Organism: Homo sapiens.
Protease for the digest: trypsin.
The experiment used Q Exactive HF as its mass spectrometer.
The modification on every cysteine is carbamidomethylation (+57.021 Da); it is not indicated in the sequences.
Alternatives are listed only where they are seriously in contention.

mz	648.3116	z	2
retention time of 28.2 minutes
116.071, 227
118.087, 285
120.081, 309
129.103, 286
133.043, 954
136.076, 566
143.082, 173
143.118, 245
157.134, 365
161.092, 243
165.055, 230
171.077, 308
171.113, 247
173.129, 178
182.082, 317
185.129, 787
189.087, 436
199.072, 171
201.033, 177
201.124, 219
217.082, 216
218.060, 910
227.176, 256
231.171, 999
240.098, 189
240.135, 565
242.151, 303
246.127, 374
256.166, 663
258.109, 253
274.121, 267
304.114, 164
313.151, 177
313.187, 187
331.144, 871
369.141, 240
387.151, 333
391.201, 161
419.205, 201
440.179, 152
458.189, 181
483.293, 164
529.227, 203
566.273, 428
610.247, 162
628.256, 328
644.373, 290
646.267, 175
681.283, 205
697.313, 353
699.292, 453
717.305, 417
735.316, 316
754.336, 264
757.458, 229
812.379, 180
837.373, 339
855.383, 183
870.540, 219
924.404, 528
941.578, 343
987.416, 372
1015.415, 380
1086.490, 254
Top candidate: STSESTAALGCLV
Estimated confidence: very likely, 90%
Mods: only the fixed ones
Elemental formula: C52H90N14O22S
Calculated monoisotopic mass: 1294.6075 Da
Mass error: +0.9 ppm
Explained intensity: 23%
Bond coverage: 5 of 12
Observed mass: 1294.609 Da
Termini: one end was not made by the enzyme
Residues the ladder does not order: S1-T2, S3-A8, L9-G10
Fragment matches: y1 at 118.087, y2 at 231.171, y3 at 391.201, b2 at 189.087, b8 at 735.316, b2-18 at 171.077, b3-18 at 258.109, b4-18 at 387.151, b7-18 at 646.267, b8-18 at 717.305, a2 at 161.092, imm(C(cam)) at 133.043